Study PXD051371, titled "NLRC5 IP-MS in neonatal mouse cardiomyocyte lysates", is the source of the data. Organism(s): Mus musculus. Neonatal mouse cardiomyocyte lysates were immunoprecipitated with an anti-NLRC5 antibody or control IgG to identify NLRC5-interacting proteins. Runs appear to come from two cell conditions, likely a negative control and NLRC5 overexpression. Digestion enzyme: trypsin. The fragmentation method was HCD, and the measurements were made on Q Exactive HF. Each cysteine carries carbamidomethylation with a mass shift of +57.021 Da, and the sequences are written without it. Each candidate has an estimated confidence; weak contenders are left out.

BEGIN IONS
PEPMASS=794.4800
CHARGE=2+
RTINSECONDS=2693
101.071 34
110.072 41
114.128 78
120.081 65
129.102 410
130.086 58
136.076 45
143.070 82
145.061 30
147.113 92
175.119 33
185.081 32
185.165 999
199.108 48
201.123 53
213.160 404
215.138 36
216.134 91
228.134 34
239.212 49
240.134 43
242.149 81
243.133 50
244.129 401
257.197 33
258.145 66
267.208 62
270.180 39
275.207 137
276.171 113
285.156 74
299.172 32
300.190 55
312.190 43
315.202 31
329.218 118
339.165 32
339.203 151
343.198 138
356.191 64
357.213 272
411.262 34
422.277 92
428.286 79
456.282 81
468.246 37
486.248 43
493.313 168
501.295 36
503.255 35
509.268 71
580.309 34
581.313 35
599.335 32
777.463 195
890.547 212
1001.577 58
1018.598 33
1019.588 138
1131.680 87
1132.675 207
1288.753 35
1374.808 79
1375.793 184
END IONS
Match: VISGVLQ[Deamidated]LGNIAFKK (almost certain, 99%)
PTMs: deamidation on Q7
Precursor error: +3.7 ppm
Share of listed intensity explained: 77%
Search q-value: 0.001
Identified fragments: 120.081 -> Imm-F, 129.102 -> y1-H2O, 130.086 -> y1-NH3, 145.061 -> int(SG), 147.113 -> y1, 185.165 -> a2, 201.123 -> int(IS), 213.160 -> b2, 215.138 -> int(LQ[Deamidated]-CO), 228.134 -> int(NI), 240.134 -> int(ISG-H2O), 243.133 -> int(LQ[Deamidated]), 244.129 -> int(SGV), 257.197 -> y2-H2O, 258.145 -> int(ISG), 270.180 -> int(GVL), 275.207 -> y2, 276.171 -> int(FK), 285.156 -> int(LGN), 299.172 -> int(NIA), 300.190 -> b3, 329.218 -> a4, 339.203 -> b4-H2O, 356.191 -> int(GNIA), 357.213 -> b4, 422.277 -> y3, 428.286 -> a5, 456.282 -> b5, 493.313 -> y4, 777.463 -> y7, 890.547 -> y8, 1019.588 -> y9, 1132.675 -> y10, 1288.753 -> y12, 1375.793 -> y13